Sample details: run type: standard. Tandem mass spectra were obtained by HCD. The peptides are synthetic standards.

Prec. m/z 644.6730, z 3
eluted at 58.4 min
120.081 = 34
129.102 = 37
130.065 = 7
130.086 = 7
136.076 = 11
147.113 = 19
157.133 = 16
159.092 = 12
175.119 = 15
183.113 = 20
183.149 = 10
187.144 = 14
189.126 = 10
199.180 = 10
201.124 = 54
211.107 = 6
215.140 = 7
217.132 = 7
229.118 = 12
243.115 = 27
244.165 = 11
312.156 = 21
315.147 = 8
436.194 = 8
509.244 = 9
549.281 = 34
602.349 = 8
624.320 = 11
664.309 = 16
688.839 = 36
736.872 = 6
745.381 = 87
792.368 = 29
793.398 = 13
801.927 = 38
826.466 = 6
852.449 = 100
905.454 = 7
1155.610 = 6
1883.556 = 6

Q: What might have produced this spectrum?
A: EVTLLERWIQDLC(+57.02)TR (high, 99%)

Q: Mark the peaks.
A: 159.092 (Imm-W); 175.119 (y(1)); 187.144 (int. TL-CO); 201.124 (a(2)); 211.107 (b(2)-H2O); 215.140 (int. TL); 229.118 (b(2)); 312.156 (b(3)-H2O); 436.194 (y(3)); 549.281 (y(4)); 624.320 (y(9)++); 664.309 (y(5)); 688.839 (y(10)++); 736.872 (y(11)-NH3++); 745.381 (y(11)++); 792.368 (y(6)); 801.927 (y(12)++); 852.449 (y(13)++); 905.454 (y(7))

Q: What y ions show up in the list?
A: y1, y3, y4, y5, y6, y7, y9, y10, y11, y12 and y13.

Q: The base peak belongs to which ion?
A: m/z 852.449 is due to y(13)++, that is, the last 13 residues (TLLERWIQDLCTR), charge 2+.

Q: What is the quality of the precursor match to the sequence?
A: The calculated m/z equals 644.6718; accordingly, the error equals +1.9 ppm.